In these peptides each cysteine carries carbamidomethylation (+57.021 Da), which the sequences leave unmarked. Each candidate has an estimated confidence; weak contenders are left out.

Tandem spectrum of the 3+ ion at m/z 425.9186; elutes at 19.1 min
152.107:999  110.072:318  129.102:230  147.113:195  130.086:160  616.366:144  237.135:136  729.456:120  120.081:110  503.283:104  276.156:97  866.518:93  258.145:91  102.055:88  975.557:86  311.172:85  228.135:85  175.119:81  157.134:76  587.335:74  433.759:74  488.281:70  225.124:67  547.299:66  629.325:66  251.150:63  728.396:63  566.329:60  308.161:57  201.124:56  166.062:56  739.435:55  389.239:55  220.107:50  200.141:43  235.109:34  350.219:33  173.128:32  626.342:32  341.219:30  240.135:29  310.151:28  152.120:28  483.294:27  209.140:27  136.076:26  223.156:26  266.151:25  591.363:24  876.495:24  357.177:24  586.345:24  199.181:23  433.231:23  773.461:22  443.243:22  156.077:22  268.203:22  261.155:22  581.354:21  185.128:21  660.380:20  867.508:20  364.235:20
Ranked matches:
  NK[+68.0262]VHIINLEK (0.99)
Modifications: crotonylation on K2; Chemical formula: C58H98N16O16; Calculated mass: 1274.7347 Da; Share of listed intensity explained: 42%; Taxon: Escherichia coli; Precursor neutral mass: 1274.734 Da; Order taken from the database: none
Peak labels: 102.055 [imm E]; 110.072 [imm H]; 129.102 [y(1)-H2O]; 130.086 [y(1)-NH3]; 147.113 [y(1)]; 258.145 [y(2)-H2O]; 276.156 [y(2)]; 311.172 [b(2)]; 341.219 [int IIN]; 350.219 [int VHI]; 357.177 [int NLE]; 364.235 [int HII]; 389.239 [y(3)]; 433.759 [y(7)++]; 483.294 [y(8)++]; 503.283 [y(4)]; 547.299 [b(4)]; 581.354 [y(9)++]; 616.366 [y(5)]; 660.380 [b(5)]; 729.456 [y(6)]; 773.461 [b(6)]; 866.518 [y(7)]

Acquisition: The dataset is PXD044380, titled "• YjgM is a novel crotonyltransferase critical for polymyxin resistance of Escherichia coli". Taxon: Escherichia coli. Protein cleavage by trypsin. Fragmentation: HCD; instrument: Q Exactive.